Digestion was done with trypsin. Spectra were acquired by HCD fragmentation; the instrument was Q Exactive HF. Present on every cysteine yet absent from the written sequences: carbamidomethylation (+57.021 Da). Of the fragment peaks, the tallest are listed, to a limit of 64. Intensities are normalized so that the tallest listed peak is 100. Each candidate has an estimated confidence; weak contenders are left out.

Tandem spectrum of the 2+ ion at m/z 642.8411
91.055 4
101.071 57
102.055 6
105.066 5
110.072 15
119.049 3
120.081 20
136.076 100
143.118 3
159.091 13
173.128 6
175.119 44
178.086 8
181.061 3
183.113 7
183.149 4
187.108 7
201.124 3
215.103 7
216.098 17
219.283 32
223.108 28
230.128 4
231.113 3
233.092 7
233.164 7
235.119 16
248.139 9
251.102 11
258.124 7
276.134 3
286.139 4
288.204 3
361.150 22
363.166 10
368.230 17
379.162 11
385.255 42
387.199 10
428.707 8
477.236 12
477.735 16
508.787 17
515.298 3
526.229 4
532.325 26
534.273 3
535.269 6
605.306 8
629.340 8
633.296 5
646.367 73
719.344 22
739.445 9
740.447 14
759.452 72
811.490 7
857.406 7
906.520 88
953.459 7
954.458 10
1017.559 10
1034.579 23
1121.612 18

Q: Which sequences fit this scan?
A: YSQFINFPIR
Confidence in the match: confident

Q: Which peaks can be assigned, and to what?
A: 175.119 y1+, 288.204 y2+, 385.255 y3+, 532.325 y4+, 646.367 y5+, 759.452 y6+, 906.520 y7+, 1034.579 y8+, 1121.612 y9+, 251.102 b2+, 379.162 b3+, 526.229 b4+, 368.230 y3-NH3+, 515.298 y4-NH3+, 629.340 y5-NH3+, 1017.559 y8-NH3+, 233.092 b2-H2O+, 361.150 b3-H2O+, 223.108 a2+, 216.098 internal SQ, 248.139 internal QF-CO, 276.134 internal QF, 363.166 internal SQF, 101.071 Imm-Q, 120.081 Imm-F, 136.076 Imm-Y

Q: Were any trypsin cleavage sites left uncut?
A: No site was missed.

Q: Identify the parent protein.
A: Heat shock protein 83 (Gp93, Q9VAY2), residues 271 to 280 (other genes whose proteins hold it: 1).